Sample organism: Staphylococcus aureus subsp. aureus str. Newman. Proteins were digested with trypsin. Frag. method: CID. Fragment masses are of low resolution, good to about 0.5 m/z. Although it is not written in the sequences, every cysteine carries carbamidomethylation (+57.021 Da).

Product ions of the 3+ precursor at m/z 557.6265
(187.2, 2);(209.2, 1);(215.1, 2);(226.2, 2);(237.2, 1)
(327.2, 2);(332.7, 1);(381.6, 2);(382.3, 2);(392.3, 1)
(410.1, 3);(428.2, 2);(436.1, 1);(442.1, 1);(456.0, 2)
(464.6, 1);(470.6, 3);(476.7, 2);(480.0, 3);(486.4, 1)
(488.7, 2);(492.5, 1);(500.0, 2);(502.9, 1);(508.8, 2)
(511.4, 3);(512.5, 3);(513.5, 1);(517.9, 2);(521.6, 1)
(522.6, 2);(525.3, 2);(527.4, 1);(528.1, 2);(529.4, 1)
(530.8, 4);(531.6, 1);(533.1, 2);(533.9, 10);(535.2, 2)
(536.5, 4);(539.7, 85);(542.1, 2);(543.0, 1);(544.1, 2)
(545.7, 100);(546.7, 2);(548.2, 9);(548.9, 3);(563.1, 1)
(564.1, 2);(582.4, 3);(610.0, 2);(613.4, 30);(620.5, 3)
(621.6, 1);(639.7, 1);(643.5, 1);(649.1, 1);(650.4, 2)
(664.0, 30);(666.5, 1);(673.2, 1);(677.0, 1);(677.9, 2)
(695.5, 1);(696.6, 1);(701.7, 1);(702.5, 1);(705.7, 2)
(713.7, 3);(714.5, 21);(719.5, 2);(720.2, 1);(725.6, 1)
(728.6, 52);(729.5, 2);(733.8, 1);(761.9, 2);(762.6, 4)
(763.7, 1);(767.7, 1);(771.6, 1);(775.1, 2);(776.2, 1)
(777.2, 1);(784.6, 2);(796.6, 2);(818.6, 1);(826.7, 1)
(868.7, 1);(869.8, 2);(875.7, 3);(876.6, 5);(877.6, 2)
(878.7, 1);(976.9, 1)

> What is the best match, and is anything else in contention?
ENTTTTLFVYEKPK (very high, 99%)

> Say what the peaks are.
y10++ at 613.4; y11++ at 664.0; b12++ or y12++ at 714.5; y8++ at 512.5; y6++ at 382.3; y7++ at 456.0

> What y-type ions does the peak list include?
y6, y7, y8, y10 and y11.

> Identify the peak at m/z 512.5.
What appears at m/z 512.5 is y8++, namely the last 8 residues (LFVYEKPK), charge 2+.